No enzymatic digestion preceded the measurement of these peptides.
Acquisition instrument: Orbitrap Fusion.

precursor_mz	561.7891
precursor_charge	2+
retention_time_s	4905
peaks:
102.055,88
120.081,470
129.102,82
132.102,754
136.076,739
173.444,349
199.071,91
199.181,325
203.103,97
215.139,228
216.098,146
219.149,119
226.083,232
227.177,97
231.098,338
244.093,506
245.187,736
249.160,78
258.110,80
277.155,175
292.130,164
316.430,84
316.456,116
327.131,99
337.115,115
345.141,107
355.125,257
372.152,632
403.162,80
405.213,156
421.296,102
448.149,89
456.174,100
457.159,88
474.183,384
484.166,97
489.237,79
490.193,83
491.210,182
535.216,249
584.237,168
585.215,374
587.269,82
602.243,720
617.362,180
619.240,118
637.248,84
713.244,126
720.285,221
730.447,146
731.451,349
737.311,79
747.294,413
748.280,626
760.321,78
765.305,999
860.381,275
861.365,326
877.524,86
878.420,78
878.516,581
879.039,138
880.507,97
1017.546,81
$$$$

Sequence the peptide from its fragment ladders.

Precursor (2+) at m/z 561.7891: neutral mass 1121.564 Da.

b ladder, read from the N-terminal end, beginning with a proton (1.007):
b2 231.098: +230.091 = maybe E + T, or M + V; order not shown
b3 345.141: +114.043 = N
b4 474.183: +129.042 = E
b5 602.243: +128.060 = Q
b6 765.305: +163.062 = Y
Remainder from the last b ion to MH+ minus water: 339.26 = residues not identified by this step

These steps get as far as [230.091]NEQY[339.26], leaving the gaps open.

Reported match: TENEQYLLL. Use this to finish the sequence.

- TE: calculated 230.090, observed 230.091
- LLL: calculated 339.252, observed 339.26
The peptide's calculated mass is 1121.560 Da.

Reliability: firm, 99%
Explained peaks: 102.055 -> imm E; 132.102 -> y1; 136.076 -> imm Y; 203.103 -> a2; 216.098 -> int EN-28; 226.083 -> int EN-18; 227.177 -> y2-18; 231.098 -> b2; 244.093 -> int EN; 245.187 -> y2; 249.160 -> int YL-28; 258.110 -> int EQ; 277.155 -> int YL; 292.130 -> int QY; 327.131 -> b3-18; 345.141 -> b3; 372.152 -> int NEQ; 405.213 -> int QYL; 456.174 -> b4-18; 457.159 -> b4-17; 474.183 -> b4; 535.216 -> int NEQY; 584.237 -> b5-18; 585.215 -> b5-17; 602.243 -> b5; 737.311 -> a6; 747.294 -> b6-18; 748.280 -> b6-17; 765.305 -> b6; 860.381 -> b7-18; 861.365 -> b7-17